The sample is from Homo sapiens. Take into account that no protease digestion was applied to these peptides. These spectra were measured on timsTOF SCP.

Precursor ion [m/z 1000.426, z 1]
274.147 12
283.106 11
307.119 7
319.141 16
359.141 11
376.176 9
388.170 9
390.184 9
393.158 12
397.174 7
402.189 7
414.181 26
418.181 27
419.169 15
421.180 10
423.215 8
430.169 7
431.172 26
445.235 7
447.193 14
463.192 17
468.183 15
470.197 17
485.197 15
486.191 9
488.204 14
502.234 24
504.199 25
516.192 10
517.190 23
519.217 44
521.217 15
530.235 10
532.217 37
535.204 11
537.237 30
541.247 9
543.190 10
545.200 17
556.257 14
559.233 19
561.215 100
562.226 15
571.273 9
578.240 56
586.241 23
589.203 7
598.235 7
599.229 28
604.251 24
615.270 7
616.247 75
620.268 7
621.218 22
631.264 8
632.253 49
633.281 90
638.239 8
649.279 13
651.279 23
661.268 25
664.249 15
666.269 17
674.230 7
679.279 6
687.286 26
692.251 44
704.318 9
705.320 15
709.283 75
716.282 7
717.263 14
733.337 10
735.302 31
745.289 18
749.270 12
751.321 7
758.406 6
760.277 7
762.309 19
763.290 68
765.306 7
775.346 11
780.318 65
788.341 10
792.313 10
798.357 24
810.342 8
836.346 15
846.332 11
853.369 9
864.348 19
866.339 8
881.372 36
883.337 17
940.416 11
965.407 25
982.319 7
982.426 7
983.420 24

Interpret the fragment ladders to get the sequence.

The precursor has m/z 1000.426 and charge 1+, which gives a neutral mass of 999.419 Da.

y series, C-terminal end first, starting from the mass of water plus a proton (19.018):
y(n) 537.237: +518.219 = a gap of unknown composition
y(n) 651.279: +114.042 = N
y(n) 798.357: +147.078 = F
From the last y ion to the whole peptide (MH+): 202.07 = a gap, perhaps A + M, or C + V, or D + S

b ladder from the N-terminus, baseline proton = 1.007:
b(n) 521.217: +520.210 = a gap of unknown composition
b(n) 578.240: +57.023 = G
b(n) 709.283: +131.043 = M
b(n) 780.318: +71.035 = A
b(n) 881.372: +101.054 = T
Spacing between the final b ion and MH+ minus water: 101.04 = T

Joining the ladders at b 521.217 and y 537.237: 57.02 = G

Reading, N- to C-terminus: [202.07 Da]FNGGMATT (unresolved stretches are given as masses).

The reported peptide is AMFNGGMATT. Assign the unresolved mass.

202.07 = AM (calculated 202.078)
The peptide's calculated mass is 999.415 Da.

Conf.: 99%
Annotated peaks: int FNG 319.141; int MFN 393.158; b(5)-17 504.199; y(6)-18 519.217; b(5) 521.217; y(6) 537.237; b(6)-17 561.215; b(6)-17 iso1 562.226; b(6) 578.240; y(7) 651.279; b(7)-17 692.251; b(7) 709.283; b(8)-18 762.309; b(8)-17 763.290; b(8) 780.318; y(8) 798.357; a(9) 853.369; b(9)-17 864.348; b(9) 881.372; p-18 982.426